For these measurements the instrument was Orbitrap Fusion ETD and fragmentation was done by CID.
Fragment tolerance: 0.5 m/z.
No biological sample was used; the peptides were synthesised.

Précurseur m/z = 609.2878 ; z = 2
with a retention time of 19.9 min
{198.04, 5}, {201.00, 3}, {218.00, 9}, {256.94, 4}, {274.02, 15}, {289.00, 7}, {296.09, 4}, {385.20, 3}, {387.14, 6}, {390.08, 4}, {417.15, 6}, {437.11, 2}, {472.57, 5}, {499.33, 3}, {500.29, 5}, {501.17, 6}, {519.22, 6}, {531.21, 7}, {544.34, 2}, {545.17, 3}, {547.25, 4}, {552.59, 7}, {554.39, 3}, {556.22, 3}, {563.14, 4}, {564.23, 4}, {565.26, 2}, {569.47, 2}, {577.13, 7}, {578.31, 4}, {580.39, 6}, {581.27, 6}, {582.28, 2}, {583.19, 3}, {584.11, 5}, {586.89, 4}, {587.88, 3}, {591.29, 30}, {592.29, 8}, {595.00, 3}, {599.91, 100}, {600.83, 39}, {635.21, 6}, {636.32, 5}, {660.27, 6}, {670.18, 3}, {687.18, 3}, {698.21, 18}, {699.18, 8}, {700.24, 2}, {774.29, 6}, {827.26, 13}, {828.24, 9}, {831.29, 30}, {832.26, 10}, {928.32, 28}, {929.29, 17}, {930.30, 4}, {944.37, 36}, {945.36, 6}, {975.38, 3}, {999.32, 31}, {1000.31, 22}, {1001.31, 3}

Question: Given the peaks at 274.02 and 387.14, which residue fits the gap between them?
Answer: With a residue mass of 113.08, leucine or isoleucine (L/I) matches the gap of 113.12.

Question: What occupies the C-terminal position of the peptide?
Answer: Arginine [R].

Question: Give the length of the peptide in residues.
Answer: 10 residues long.

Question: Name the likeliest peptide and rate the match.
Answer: LC(+57.02)IGNENNQR (prob. 0.99)

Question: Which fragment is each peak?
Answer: 274.02 b2 | 387.14 b3 | 417.15 y3 | 531.21 y4 | 599.91 prec-H2O^2+ | 660.27 y5 | 670.18 b6-NH3 | 687.18 b6 | 774.29 y6 | 831.29 y7 | 832.26 y7 iso1 | 944.37 y8 | 945.36 y8 iso1

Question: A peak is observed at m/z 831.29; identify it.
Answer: Ion: y7. m/z: 831.29. Corresponds to the last 7 residues (GNENNQR), charge 1+.

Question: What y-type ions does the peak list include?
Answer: y3, y4, y5, y6, y7 and y8.